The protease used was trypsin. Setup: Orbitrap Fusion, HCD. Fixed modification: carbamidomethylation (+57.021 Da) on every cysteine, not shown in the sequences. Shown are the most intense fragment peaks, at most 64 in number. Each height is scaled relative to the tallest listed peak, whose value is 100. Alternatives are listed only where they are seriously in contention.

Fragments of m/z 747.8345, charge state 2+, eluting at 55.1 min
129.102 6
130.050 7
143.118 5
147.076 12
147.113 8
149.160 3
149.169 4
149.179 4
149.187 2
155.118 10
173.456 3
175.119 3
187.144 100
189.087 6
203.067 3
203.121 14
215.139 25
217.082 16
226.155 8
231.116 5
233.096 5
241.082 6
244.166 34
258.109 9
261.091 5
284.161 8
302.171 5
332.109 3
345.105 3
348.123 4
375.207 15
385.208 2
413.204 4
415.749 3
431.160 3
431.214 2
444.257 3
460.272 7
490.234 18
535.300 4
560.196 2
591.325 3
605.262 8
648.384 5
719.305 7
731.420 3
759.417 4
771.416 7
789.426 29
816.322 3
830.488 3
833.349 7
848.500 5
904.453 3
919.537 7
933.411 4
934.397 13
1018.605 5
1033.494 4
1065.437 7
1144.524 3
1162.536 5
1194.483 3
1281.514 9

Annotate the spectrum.
| m/z | ion |
|---|---|
| 147.113 | y1 |
| 244.166 | y2 |
| 375.207 | y3 |
| 490.234 | y4 |
| 933.411 | y8 |
| 215.139 | b2 |
| 302.171 | b3 |
| 431.214 | b4 |
| 129.102 | y1-18 |
| 226.155 | y2-18 |
| 284.161 | b3-18 |
| 413.204 | b4-18 |
| 187.144 | a2 |
| 189.087 | int. SE-28 |
| 217.082 | int. SE |
| 233.096 | int. MT |
| 261.091 | int. EM |
| 348.123 | int. SEM |

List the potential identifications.
TLSEMTNNNDMPK (99%)